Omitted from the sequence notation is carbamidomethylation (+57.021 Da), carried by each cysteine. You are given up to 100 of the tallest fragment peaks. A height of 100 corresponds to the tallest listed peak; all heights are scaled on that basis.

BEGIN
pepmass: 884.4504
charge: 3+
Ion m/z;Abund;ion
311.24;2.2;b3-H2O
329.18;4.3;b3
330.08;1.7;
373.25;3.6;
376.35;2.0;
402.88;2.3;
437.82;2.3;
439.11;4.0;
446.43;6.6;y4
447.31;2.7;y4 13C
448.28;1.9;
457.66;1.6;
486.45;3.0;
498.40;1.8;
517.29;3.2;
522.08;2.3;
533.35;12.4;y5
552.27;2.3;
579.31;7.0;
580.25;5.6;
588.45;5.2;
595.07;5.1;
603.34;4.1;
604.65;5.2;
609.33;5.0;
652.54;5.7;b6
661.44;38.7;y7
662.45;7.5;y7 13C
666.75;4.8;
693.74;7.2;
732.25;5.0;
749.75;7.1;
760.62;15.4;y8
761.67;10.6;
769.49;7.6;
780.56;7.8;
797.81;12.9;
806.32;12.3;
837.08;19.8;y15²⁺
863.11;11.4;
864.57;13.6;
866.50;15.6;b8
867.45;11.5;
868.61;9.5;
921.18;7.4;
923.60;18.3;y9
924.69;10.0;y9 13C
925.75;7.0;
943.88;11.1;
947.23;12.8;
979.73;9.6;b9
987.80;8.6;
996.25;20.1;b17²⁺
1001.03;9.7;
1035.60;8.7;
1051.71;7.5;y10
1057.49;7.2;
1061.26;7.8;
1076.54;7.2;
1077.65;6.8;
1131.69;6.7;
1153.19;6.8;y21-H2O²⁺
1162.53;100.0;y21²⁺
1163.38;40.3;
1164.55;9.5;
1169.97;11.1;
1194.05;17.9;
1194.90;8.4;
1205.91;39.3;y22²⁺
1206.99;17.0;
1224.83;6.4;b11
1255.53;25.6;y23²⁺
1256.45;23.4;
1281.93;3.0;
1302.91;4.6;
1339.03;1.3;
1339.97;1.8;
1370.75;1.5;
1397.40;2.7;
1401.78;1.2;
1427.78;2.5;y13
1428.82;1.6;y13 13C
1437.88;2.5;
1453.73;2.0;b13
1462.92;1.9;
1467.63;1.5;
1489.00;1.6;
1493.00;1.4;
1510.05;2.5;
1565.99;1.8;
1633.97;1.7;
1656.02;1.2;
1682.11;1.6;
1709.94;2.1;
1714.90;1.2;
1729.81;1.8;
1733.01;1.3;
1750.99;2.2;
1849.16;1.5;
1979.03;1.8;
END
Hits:
1. [+43.0058]-VVSPIIDVINMDNFQYVGASADLK: 85%
Monoisotopic mass: 2650.3313 Da | Precursor neutral mass: 2650.329 Da

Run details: The study covers Homo sapiens and Mus musculus. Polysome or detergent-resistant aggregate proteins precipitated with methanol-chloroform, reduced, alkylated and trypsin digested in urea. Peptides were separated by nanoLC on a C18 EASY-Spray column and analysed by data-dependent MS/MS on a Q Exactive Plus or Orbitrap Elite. Sample conditions: method: CID, ion trap MS/MS peak list (MaxQuant). Enzymatic digestion was performed using trypsin. Low-resolution MS/MS; allow 0.5 m/z on fragment masses.